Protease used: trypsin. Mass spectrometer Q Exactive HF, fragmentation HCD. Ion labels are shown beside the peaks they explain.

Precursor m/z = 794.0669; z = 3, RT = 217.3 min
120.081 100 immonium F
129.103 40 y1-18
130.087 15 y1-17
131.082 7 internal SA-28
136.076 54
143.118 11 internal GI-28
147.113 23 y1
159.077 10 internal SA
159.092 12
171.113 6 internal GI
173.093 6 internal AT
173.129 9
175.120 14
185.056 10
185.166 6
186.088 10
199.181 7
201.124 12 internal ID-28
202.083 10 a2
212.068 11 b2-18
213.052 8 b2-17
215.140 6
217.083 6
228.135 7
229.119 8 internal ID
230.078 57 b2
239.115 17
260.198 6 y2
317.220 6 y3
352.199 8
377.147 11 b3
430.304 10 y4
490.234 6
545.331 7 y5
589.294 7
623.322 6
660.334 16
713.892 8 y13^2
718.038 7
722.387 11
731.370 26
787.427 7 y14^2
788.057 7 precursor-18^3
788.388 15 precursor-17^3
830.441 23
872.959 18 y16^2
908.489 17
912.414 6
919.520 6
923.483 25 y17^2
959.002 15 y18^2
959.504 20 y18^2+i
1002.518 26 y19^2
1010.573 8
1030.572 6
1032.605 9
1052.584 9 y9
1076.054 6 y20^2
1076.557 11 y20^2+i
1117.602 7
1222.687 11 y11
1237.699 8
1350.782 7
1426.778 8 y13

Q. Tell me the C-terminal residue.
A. Lysine, symbol K.

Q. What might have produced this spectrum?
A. DNFSATGNFGFGIQEHIDLGIK - almost certain

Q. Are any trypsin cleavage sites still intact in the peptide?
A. Zero.

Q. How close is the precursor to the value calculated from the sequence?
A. The calculated value is m/z 794.0571, and the resulting error is +12.3 ppm.

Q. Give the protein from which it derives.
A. Ribosomal protein L11 (RpL11, Q5UAS8), residues 112 to 133.